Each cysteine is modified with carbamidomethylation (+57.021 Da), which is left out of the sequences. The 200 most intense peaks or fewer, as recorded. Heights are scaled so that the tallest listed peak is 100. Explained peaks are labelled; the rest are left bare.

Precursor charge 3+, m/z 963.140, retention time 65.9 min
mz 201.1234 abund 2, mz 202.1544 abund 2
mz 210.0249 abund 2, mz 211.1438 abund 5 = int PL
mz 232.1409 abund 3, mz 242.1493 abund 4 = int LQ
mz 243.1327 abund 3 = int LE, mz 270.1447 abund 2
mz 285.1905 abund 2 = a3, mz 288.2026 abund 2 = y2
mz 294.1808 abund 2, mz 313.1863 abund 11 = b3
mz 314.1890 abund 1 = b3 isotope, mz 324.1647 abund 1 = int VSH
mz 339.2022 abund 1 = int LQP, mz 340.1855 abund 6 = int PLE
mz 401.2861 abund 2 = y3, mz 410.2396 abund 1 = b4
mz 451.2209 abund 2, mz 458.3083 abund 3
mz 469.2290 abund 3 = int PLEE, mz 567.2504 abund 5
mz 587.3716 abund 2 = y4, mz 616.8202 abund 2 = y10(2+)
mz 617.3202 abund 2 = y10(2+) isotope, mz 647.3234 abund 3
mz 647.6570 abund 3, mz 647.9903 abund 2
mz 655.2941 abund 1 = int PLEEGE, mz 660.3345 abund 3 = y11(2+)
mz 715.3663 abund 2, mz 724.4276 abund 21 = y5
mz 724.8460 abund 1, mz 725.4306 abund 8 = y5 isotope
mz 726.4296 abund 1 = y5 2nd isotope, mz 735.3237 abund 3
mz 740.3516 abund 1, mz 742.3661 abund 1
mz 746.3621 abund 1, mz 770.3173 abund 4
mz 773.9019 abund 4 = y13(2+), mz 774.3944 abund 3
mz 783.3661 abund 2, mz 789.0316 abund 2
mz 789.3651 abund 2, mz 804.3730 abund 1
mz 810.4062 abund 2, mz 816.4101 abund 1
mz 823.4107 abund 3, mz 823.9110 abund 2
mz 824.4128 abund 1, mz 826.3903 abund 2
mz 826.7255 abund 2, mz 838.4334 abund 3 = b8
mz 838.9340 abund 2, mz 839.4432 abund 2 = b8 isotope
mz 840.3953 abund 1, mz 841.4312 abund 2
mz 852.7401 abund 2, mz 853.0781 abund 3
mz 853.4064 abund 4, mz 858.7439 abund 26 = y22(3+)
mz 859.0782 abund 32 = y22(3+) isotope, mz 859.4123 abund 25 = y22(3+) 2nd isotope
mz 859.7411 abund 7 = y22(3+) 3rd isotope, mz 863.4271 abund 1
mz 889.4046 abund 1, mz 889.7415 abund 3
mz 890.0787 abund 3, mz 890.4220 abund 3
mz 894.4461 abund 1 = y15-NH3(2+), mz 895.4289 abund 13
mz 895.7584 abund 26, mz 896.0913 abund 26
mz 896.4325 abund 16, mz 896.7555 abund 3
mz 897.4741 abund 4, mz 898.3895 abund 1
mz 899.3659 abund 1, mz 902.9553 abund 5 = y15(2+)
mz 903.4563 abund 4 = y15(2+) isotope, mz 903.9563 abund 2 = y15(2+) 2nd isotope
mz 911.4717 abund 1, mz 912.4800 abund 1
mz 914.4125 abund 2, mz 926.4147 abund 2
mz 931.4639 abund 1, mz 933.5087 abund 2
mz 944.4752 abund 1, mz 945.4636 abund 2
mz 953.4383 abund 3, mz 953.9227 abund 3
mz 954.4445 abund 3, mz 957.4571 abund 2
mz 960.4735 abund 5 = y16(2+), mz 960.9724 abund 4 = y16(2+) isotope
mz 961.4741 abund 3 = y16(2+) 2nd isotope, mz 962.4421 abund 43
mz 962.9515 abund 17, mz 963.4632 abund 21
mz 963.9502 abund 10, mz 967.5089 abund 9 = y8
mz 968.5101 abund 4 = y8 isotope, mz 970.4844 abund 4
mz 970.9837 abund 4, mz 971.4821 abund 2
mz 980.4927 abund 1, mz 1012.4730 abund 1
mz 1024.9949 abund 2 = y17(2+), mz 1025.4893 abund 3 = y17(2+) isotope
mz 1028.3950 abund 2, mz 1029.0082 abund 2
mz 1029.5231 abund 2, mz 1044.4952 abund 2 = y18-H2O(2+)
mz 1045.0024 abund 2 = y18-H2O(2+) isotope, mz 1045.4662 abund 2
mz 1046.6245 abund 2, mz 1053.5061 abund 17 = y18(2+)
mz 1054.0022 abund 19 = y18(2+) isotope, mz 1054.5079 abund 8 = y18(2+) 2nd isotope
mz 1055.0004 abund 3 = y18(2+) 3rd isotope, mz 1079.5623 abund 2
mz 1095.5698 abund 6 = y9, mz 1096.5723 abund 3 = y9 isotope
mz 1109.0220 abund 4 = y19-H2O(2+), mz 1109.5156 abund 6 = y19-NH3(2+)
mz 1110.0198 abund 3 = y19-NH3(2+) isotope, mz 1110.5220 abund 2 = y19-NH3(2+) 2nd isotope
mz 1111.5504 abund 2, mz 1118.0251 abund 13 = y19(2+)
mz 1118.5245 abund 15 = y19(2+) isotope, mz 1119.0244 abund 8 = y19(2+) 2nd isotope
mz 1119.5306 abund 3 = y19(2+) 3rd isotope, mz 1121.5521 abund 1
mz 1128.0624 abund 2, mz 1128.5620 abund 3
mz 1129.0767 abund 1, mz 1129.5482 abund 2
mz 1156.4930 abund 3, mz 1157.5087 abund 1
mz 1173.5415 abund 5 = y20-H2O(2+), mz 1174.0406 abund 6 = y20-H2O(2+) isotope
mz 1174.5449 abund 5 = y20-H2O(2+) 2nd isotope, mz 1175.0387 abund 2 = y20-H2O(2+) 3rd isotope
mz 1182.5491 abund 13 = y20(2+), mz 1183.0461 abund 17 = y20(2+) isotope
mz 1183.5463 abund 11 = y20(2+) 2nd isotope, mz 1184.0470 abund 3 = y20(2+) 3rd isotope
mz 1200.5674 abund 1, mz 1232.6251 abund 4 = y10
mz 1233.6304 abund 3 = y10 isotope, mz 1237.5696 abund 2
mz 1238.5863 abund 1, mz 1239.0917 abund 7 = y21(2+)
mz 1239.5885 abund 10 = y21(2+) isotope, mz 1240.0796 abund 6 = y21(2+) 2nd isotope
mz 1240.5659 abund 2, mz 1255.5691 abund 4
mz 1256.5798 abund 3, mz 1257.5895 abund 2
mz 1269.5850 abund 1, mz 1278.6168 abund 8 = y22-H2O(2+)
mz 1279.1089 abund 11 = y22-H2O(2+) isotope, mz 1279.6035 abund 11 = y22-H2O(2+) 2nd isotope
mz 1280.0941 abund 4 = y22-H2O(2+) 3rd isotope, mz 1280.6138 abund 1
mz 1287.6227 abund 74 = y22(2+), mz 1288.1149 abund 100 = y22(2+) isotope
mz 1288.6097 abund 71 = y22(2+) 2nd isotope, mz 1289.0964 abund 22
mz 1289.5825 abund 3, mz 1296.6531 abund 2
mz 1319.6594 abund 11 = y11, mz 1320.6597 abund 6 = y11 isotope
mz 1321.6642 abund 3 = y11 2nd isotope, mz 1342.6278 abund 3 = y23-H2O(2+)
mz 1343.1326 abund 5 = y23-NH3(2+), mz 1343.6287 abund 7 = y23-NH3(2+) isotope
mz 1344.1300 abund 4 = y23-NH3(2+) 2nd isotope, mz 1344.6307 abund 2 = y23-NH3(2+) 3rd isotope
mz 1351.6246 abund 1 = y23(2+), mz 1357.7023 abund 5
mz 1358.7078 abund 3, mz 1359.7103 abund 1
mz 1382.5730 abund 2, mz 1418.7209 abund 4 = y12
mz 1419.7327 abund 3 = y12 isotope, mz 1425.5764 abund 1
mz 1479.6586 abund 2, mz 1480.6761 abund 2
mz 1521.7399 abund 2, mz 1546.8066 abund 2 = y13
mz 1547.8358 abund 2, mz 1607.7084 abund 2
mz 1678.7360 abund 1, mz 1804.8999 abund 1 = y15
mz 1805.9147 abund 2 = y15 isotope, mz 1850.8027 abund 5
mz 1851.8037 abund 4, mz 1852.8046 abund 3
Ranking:
1) ALQPLEEGEDEEKVSHQAGDHWLIR picked at isotope +1 - 90%
Chemical formula: C125H192N36O43; Cleavages seen: 19 of 24; From protein: Major vault protein (MVP, Q14764); Protein positions: 336-360; Organism: Homo sapiens; Measured neutral mass: 2886.398 Da (M+1 peak)

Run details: Organism: Homo sapiens. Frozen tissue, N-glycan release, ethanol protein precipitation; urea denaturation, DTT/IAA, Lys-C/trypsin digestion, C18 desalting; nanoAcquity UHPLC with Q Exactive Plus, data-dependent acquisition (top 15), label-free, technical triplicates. Conditions of this sample: material: lung tissue; clinical group: adjacent non-malignant lung tissue; method: nanoLC-MS/MS, Q Exactive Plus, data-dependent, label-free. Peptides were generated by digestion with trypsin. MS2 fragmentation method: HCD.